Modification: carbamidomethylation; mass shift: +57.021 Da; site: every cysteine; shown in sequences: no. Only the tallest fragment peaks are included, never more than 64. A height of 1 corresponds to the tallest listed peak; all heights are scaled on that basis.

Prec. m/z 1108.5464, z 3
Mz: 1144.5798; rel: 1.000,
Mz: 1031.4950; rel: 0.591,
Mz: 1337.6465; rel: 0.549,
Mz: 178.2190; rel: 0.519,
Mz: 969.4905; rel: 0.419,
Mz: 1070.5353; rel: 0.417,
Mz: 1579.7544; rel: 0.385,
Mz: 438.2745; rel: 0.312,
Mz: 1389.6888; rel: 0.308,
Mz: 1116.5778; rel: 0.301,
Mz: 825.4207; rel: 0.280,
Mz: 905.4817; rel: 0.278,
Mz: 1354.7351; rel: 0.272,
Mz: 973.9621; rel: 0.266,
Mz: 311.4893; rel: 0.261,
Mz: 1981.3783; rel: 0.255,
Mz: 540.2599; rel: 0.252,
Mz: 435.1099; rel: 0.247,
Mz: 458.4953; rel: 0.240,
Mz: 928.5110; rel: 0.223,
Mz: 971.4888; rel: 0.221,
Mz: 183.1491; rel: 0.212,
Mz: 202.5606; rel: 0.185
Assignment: AIYHSLGMTGIPIINVNNNCATGSTALFM(ox)AR
Match probability: 60%
Lower-ranked matches: none found
Precursor neutral mass: 3322.617 Da
Peak annotations:
internal-PIIN 438.2745
y4 540.2599
y7 825.4207
y9-CH4SO 905.4817
y9 969.4905
b10 1031.4950
y10 1070.5353
b11 1144.5798
b13 1354.7351

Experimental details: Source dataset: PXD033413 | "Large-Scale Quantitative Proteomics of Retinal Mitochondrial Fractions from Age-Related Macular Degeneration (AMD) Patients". Sample source (organism): Homo sapiens. Sample conditions: material: retinal pigment epithelium, organelle-enriched fraction; clinical group: early AMD (Minnesota Grading System stage 2). Digestion protease: trypsin. Data were collected on Orbitrap Fusion Lumos.